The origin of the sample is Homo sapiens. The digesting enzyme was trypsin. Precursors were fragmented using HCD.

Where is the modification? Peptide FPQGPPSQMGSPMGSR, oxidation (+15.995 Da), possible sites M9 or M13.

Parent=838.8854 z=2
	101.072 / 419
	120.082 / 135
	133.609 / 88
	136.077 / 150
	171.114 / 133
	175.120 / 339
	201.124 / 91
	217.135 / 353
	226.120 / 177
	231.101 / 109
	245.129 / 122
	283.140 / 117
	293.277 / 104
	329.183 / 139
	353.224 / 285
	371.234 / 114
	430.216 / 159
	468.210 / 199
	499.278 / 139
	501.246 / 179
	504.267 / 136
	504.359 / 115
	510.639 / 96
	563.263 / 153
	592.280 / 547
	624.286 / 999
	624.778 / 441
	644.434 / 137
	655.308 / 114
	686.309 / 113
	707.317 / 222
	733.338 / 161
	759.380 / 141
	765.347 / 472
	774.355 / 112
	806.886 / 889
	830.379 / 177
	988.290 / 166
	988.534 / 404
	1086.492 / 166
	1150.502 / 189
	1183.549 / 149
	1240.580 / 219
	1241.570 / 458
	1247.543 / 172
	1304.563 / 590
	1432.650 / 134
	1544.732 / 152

The signal assigned to y5 at 563.263 and y7 at 707.317 is compatible with M13 and not with M9. It sits on M13: FPQGPPSQMGSPM(+15.99)GSR.

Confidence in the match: 99%
Annotation: {"imm. Q": 101.072, "imm. F": 120.082, "y1": 175.120, "a2": 217.135, "b2": 245.129, "internal PQG": 283.140, "b4": 430.216, "y5": 563.263, "y12-CH4SO 2+": 592.280, "y12 2+": 624.286, "y7": 707.317, "y15 2+": 765.347, "y8-CH4SO": 774.355, "prec-CH4SO 2+": 806.886, "prec-NH3 2+": 830.379, "y11": 1150.502, "y12-CH4SO": 1183.549, "y13-CH4SO": 1240.580, "y12": 1247.543, "y13": 1304.563, "y14": 1432.650}